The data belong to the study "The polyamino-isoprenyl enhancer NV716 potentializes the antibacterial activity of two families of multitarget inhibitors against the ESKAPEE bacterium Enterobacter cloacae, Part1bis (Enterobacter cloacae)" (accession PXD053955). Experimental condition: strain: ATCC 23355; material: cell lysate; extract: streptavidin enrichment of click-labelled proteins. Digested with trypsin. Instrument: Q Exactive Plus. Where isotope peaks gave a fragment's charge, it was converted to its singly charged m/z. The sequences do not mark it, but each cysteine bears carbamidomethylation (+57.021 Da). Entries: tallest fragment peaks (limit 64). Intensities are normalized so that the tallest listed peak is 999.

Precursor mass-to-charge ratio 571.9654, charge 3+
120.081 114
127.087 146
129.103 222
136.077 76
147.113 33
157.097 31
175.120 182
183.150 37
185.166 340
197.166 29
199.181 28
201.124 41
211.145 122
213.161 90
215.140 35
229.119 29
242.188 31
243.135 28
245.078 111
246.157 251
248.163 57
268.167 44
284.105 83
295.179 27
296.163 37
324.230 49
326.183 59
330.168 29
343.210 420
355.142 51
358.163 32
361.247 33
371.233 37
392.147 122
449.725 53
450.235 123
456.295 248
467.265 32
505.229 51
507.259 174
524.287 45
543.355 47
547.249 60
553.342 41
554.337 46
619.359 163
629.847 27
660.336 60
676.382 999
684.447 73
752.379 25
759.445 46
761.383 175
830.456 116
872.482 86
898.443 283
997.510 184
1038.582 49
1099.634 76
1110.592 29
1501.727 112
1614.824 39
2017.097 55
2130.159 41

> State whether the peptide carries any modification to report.
No, there is none to report.

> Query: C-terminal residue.
It is arginine (R).

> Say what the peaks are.
y1 175.120 | y2 246.157 | y5 547.249 | y6 660.336 | y7 761.383 | y8 898.443 | y8++ 449.725 | y9 997.510 | y10 1110.592 | y13 1501.727 | y14 1614.824 | b2 213.161 | a2 185.166 | internal LDE 358.163 | internal DEF 392.147 | internal LDEF 505.229 | immonium F 120.081

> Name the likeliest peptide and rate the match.
VLDEFIVHTLGEDAR, almost certain, 99%

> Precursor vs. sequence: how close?
Referenced to the computed m/z of 571.9651, the error is +0.6 ppm.

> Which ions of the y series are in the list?
y1, y2, y5, y6, y7, y8, y9, y10, y13 and y14.

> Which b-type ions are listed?
b2.